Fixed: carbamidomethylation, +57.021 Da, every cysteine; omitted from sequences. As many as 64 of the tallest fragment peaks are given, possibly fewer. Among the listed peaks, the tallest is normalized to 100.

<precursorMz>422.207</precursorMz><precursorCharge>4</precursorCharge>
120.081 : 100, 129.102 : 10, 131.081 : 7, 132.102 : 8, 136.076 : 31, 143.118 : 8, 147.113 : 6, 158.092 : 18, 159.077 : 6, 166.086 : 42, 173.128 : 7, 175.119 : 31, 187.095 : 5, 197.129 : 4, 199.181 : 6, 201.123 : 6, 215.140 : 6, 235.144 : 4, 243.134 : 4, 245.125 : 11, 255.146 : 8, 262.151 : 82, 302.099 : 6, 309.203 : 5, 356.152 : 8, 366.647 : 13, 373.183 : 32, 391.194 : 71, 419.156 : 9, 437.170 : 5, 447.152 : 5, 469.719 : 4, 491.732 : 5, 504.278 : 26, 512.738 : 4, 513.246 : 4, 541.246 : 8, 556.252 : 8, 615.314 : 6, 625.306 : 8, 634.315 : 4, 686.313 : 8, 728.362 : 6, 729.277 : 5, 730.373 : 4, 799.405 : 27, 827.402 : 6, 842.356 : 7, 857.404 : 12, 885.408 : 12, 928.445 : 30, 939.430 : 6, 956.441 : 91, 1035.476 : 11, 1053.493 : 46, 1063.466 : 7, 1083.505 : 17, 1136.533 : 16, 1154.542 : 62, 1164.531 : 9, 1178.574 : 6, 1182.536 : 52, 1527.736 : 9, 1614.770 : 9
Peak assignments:
- 120.081: imm(F)
- 131.081: a2
- 158.092: y1-NH3
- 159.077: b2
- 175.119: y1
- 187.095: y3-H2O 2+
- 215.140: int(EL-CO)
- 243.134: int(EL)
- 245.125: y2-NH3
- 262.151: y2
- 373.183: y3-H2O
- 391.194: y3
- 504.278: y4
- 541.246: y9 2+
- 615.314: y5-H2O
- 730.373: y6
- 928.445: a9
- 956.441: b9
- 1035.476: b10-H2O
- 1053.493: b10
- 1063.466: y9-H2O
- 1154.542: a11
- 1164.531: b11-H2O
- 1182.536: b11
- 1527.736: y13
- 1614.770: y14
Call: ASSFVLALEPELESR with a calcium ion in place of two protons (+37.947 Da) (unlocalised)
How sure: 0.90

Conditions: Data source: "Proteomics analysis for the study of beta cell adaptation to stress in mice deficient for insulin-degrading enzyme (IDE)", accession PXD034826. The sample was taken from Mus musculus. Digestion protease: trypsin. The mass spectrometer was timsTOF. Note that fragments of known charge are reported as if singly charged.